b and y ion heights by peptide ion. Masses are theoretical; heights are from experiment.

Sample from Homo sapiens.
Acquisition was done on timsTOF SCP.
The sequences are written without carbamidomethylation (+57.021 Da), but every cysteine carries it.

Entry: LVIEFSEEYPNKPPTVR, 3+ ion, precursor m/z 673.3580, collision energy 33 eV
326.244  27 <b3>
454.769  82 <y8^2>
455.286  30 <b4>
536.301  67 <y9^2>
569.341  57 <y5>
600.822  63 <y10^2>
665.344  42 <y11^2>
697.436  15 <y6>
708.859  84 <y12^2>
782.394  100 <y13^2>
811.478  51 <y7>
846.915  28 <y14^2>
872.943  62 <b15^2>
903.457  59 <y15^2>
908.531  30 <y8>
947.472  32 <b8>
952.991  51 <y16^2>
1071.595  52 <y9>
1321.631  10 <b11>

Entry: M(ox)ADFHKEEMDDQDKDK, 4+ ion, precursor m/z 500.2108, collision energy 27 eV
262.140  57 <y2>
334.107  68 <b3>
390.235  56 <y3>
432.191  81 <y7^2>
481.175  27 <b4>
497.711  60 <y8^2>
505.262  39 <y4>
562.232  80 <y9^2>
568.231  35 <b9^2>
625.744  49 <b10^2>
626.754  100 <y10^2>
633.320  37 <y5>
690.801  95 <y11^2>
748.347  83 <y6>
863.374  33 <y7>
994.415  31 <y8>

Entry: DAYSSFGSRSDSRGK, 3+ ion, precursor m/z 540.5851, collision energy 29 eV
350.135  53 <b3>
447.267  46 <y4>
592.294  52 <y11^2>
635.810  100 <y12^2>
717.342  56 <y13^2>
752.861  89 <y14^2>

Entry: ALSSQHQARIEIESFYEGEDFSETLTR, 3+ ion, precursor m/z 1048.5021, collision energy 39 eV
490.298  27 <y4>
732.384  63 <b13^2>
752.369  100 <b7>
849.434  52 <b15^2>
853.441  29 <y7>
968.468  48 <y8>
995.487  65 <b17^2>
1023.998  34 <b18^2>
1146.032  7 <b20^2>
1154.532  33 <y10>

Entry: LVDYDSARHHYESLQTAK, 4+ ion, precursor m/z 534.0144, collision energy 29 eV
213.160  100 <b2>
319.198  51 <y3>
447.256  70 <y4>
491.250  99 <b4>
538.772  64 <y9^2>
560.340  54 <y5>
606.277  35 <b5>
607.302  91 <y10^2>
647.372  32 <y6>
679.318  59 <b11^2>
685.352  14 <y11^2>
693.309  48 <b6>
720.871  59 <y12^2>
764.387  71 <y13^2>
776.415  40 <y7>
787.355  38 <b13^2>
821.900  64 <y14^2>
903.432  55 <y15^2>
939.478  66 <y8>
960.945  53 <y16^2>

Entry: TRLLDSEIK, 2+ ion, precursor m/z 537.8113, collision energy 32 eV
260.197  37 <y2>
389.239  27 <y3>
476.271  49 <y4>
484.324  49 <b4>
591.298  53 <y5>
599.351  57 <b5>
686.383  41 <b6>
704.383  39 <y6>
815.426  100 <b7>
817.467  12 <y7>
928.510  50 <b8>